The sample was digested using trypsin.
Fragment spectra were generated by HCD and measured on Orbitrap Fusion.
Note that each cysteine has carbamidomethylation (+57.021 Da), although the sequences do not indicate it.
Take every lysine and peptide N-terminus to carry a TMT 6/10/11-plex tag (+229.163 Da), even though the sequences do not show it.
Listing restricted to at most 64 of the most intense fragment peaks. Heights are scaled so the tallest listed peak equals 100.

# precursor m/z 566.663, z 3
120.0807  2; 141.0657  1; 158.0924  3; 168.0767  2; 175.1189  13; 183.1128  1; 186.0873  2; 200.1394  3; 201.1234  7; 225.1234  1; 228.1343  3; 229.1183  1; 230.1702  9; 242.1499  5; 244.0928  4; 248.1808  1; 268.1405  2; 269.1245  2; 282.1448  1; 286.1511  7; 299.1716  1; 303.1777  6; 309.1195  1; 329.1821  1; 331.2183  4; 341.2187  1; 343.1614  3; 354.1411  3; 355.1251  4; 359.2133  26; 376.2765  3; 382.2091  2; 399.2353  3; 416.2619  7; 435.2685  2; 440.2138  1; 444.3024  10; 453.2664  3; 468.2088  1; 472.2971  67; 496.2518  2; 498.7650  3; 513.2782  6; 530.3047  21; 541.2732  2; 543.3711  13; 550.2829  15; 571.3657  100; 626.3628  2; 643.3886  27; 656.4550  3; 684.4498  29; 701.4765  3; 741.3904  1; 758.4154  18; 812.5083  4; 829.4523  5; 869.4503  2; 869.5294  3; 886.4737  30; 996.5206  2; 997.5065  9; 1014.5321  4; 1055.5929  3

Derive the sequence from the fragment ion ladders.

From precursor m/z 566.663 and charge 3+, the neutral mass comes to 1696.967 Da.

y ions read from the C-terminal end; the starting point is water plus a proton (19.018):
y1 175.1189: +156.1011 = R
y2 303.1777: +128.0588 = Q
y3 416.2619: +113.0842 = L/I
y4 530.3047: +114.0428 = N
y5 643.3886: +113.0839 = L/I
y6 758.4154: +115.0268 = D
y7 829.4523: +71.0369 = A
y8 886.4737: +57.0214 = G
y9 1014.5321: +128.0584 = Q
From the last y ion to the intact peptide (MH+): 683.44 = residues not identified by this step

For the b series, read from the N-terminus and start from a proton (1.007):
b1 359.2133: +358.2060 = E with the terminal +229.16
b2 472.2971: +113.0838 = L/I
b3 571.3657: +99.0686 = V
b4 684.4498: +113.0841 = L/I
b5 812.5083: +128.0585 = Q
b6 869.5294: +57.0211 = G
b 1055.5929: +186.0635 = a gap that could be W, or A + D, or E + G

Matched peptide: ELVLQGADINLQR. Calculated mass: 1696.967 Da. Caveat: nothing in these steps tells L from I.

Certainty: 0.99
Assignments:
* 158.0924 = y1-NH3
* 175.1189 = y1
* 186.0873 = int. QG
* 200.1394 = int. IN-CO
* 201.1234 = int. DI-CO
* 228.1343 = int. IN
* 229.1183 = int. DI
* 230.1702 = whole tag
* 242.1499 = int. LQ
* 244.0928 = int. GAD
* 286.1511 = y2-NH3
* 299.1716 = int. LQG
* 303.1777 = y2
* 331.2183 = a1
* 341.2187 = int. VLQ
* 343.1614 = int. DIN
* 359.2133 = b1
* 399.2353 = y3-NH3
* 416.2619 = y3
* 444.3024 = a2
* 472.2971 = b2
* 498.7650 = y9-H2O++
* 513.2782 = y4-NH3
* 530.3047 = y4
* 543.3711 = a3
* 571.3657 = b3
* 626.3628 = y5-NH3
* 643.3886 = y5
* 656.4550 = a4
* 684.4498 = b4
* 741.3904 = y6-NH3
* 758.4154 = y6
* 812.5083 = b5
* 829.4523 = y7
* 869.4503 = y8-NH3
* 869.5294 = b6
* 886.4737 = y8
* 996.5206 = y9-H2O
* 997.5065 = y9-NH3
* 1014.5321 = y9
* 1055.5929 = b8